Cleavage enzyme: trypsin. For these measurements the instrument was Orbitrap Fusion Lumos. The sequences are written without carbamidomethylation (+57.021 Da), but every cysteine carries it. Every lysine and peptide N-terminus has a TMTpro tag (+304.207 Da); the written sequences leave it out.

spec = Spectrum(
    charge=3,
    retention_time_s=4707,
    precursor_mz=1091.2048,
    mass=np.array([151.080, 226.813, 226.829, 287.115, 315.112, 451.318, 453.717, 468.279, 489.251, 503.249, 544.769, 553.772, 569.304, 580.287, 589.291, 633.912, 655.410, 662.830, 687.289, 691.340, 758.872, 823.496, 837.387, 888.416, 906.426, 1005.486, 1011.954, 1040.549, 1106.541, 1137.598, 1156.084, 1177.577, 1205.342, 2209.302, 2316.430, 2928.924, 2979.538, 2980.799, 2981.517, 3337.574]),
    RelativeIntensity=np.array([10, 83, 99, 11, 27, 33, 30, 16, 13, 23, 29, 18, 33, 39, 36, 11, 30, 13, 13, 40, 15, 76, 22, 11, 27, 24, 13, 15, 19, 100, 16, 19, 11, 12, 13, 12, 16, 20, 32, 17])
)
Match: YHDADVTAFGYEYGQLPGCPAGFK
Estimated probability: 99%
Close rivals: nothing close
Precursor error: -0.5 ppm; Explained intensity: 62%; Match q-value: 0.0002; Neutral mass: 3270.593 Da; Residues whose order the peaks leave open: H2-D5, Y11-E12, Y13-L16, G18-C19, P20-A21, G22-F23
Matched peaks:
315.112: int PGC
451.318: y1
453.717: b5++
468.279: b1
503.249: b6++
544.769: b7-H2O++
553.772: b7++
569.304: y8++
580.287: b8-H2O++
589.291: b8++
655.410: y3
662.830: b9++
691.340: b10++
823.496: y5
837.387: b12++
888.416: b5-H2O
906.426: b5
1005.486: b6
1040.549: y7
1106.541: b7
1137.598: y8
1177.577: b8